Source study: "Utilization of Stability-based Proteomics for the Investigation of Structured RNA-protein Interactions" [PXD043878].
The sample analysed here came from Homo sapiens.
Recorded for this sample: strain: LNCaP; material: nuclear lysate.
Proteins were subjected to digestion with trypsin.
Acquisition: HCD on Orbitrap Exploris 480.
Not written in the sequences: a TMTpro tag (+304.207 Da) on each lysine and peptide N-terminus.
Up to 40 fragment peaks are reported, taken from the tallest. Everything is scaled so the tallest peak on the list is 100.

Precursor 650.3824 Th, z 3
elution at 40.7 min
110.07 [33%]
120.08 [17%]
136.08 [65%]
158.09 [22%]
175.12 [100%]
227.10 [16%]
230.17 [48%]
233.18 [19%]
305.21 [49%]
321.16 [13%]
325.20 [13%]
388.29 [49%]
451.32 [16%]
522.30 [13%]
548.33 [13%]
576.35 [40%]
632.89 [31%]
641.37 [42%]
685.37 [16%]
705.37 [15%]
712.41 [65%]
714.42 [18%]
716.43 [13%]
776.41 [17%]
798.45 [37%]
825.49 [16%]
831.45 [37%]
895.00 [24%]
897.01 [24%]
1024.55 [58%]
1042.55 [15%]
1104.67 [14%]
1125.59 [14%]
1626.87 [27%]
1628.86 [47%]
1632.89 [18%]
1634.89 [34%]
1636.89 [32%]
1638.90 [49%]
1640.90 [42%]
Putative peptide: SKTPEIYLAYR
Assignment confidence: 0.99
Other contenders: none
Modified residues: only the fixed ones; Molecular formula: C78[13C]14H147N17[15N]4O24; Error: -1.3 ppm; Share of listed intensity explained: 39%; Backbone bonds with an ion: 6 of 10
Ions assigned: 175.12 -> y1+, 136.08 -> imm Y, 1024.55 -> y8+, 305.21 -> cleaved tag, 576.35 -> b5++, 798.45 -> y6+, 632.89 -> b6++, 158.09 -> y1-NH3+, 714.42 -> b7++, 685.37 -> y5+, 1125.59 -> y9+, 321.16 -> y2-NH3+, 522.30 -> y4+